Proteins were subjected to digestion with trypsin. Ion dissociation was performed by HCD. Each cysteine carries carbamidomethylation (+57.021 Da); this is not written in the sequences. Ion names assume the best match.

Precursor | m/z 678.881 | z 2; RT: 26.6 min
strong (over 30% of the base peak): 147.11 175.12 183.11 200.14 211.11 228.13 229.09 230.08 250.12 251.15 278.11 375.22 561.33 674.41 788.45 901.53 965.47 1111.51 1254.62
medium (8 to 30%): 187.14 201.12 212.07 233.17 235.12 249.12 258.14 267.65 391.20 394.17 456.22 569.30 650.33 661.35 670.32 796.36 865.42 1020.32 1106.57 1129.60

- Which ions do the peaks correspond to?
  m/z 147.11: y1
m/z 183.11: internal IS-H2O
m/z 200.14: a2
m/z 201.12: internal IS
m/z 211.11: b2-NH3
m/z 228.13: b2
m/z 229.09: internal NN
m/z 258.14: y2-H2O
m/z 375.22: y3
m/z 456.22: b4
m/z 561.33: y5
m/z 569.30: b5
m/z 674.41: y6
m/z 788.45: y7
m/z 901.53: y8
m/z 1129.60: y10

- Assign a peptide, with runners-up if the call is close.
  INNNINISVVEK, 99%

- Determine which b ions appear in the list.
  b2, b4 and b5.

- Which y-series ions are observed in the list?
  y1, y3, y5, y6, y7, y8 and y10.